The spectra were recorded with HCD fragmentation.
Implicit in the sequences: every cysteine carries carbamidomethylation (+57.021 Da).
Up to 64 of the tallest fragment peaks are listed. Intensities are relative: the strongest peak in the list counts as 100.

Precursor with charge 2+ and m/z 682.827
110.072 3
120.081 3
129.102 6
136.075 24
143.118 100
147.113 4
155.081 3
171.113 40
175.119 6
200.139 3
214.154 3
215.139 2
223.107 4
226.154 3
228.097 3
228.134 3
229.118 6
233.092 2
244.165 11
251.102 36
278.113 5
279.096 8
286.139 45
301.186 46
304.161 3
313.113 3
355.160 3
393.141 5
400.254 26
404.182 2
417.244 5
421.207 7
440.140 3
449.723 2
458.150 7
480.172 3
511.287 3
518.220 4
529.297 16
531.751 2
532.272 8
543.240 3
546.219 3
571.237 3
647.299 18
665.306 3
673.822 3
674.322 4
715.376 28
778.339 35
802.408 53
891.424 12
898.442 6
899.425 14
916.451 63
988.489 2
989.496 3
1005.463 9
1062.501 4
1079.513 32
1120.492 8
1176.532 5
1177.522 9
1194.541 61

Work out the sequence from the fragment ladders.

The precursor sits at m/z 682.827 with charge 2+, so the neutral mass is 1363.639 Da.

Reading from the C-terminal end, the y series starts at water plus a proton (19.018):
y1 147.113: +128.095 = K
y2 244.165: +97.052 = P
y3 301.186: +57.021 = G
y4 400.254: +99.068 = V
y5 529.297: +129.043 = E
y6 715.376: +186.079 = W
y7 802.408: +87.032 = S
y8 916.451: +114.043 = N
y9 1079.513: +163.062 = Y
y10 1194.541: +115.028 = D
From the final y ion to the full peptide (MH+): 170.11 = tentatively A + V, or G + L/I, order unknown

b ladder, read from the N-terminal end, beginning with a proton (1.007):
b2 171.113: +170.106 = tentatively A + V, or G + L/I, order unknown
b3 286.139: +115.026 = D

The steps fix <gap 170.106>DYNSWEVGPK, where a mass stands for residues that they leave open.

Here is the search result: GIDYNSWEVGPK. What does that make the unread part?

The gap of 170.106 is GI, calculated 170.106.
Whole peptide: calculated 1363.641 Da, measured 1363.639.

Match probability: 99%
Explained peaks:
m/z 129.102: y1-H2O
m/z 136.075: imm. Y
m/z 143.118: a2
m/z 147.113: y1
m/z 155.081: int. GP
m/z 171.113: b2
m/z 226.154: y2-H2O
m/z 229.118: int. ID
m/z 244.165: y2
m/z 251.102: int. DY-CO
m/z 278.113: int. YN
m/z 279.096: int. DY
m/z 286.139: b3
m/z 301.186: y3
m/z 393.141: int. DYN
m/z 400.254: y4
m/z 449.723: y8-H2O++
m/z 480.172: int. DYNS
m/z 511.287: y5-H2O
m/z 529.297: y5
m/z 531.751: y9-NH3++
m/z 546.219: b5-NH3
m/z 673.822: prec-H2O++
m/z 674.322: prec-H2O++ isotope
m/z 715.376: y6
m/z 802.408: y7
m/z 898.442: y8-H2O
m/z 899.425: y8-NH3
m/z 916.451: y8
m/z 1079.513: y9
m/z 1176.532: y10-H2O
m/z 1177.522: y10-NH3
m/z 1194.541: y10